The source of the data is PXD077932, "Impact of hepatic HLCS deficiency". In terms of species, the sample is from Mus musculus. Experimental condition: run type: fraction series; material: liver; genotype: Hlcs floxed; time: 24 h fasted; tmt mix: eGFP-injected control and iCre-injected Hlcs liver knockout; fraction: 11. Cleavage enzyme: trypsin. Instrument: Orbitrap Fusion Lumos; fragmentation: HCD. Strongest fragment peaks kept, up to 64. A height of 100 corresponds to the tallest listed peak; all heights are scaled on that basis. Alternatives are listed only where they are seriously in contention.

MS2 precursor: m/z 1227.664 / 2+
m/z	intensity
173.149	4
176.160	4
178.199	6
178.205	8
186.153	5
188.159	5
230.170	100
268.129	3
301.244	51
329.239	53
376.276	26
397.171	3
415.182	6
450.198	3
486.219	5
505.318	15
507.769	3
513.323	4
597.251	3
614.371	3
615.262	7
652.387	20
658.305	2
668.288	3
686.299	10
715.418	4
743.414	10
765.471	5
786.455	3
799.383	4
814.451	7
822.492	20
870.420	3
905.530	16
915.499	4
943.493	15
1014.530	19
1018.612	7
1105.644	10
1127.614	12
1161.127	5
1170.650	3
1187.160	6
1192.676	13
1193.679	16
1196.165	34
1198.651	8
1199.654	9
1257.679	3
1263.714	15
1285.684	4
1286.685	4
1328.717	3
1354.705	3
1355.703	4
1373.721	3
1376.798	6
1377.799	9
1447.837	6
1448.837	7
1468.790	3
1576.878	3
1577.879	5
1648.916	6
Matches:
* [TMT6plex]-VPSTEAEALASSLM[Oxidation]GLFEK[TMT6plex], near certain, 99%
Mods: a TMT 6/10/11-plex tag on the N-terminus, oxidation on M14 and a TMT 6/10/11-plex tag on K19
Theoretical neutral mass: 2453.3129 Da
Backbone bonds with an ion: 15 of 18
Protein: Rab GDP dissociation inhibitor beta (Gdi2, Q61598)
Organism: Mus musculus
Observed mass: 2453.313 Da
Annotated peaks: 230.170 (tag ion), 301.244 (a_1), 329.239 (b_1), 376.276 (y_1), 415.182 (internal PSTE), 486.219 (internal PSTEA), 505.318 (y_2), 513.323 (b_3), 614.371 (b_4), 615.262 (internal PSTEAE), 652.387 (y_3), 715.418 (a_5), 743.414 (b_5), 765.471 (y_4), 786.455 (a_6), 814.451 (b_6), 822.492 (y_5), 905.530 (y_6-CH4SO), 915.499 (a_7), 943.493 (b_7), 1014.530 (b_8), 1018.612 (y_7-CH4SO), 1105.644 (y_8-CH4SO), 1127.614 (b_9), 1170.650 (a_10), 1192.676 (y_9-CH4SO), 1193.679 (y_9-CH4SO iso1), 1198.651 (b_10), 1199.654 (b_10 iso1), 1263.714 (y_10-CH4SO), 1285.684 (b_11), 1286.685 (b_11 iso1), 1354.705 (b_12-H2O), 1355.703 (b_12-H2O iso1), 1376.798 (y_11-CH4SO), 1377.799 (y_11-CH4SO iso1), 1447.837 (y_12-CH4SO), 1448.837 (y_12-CH4SO iso1), 1576.878 (y_13-CH4SO)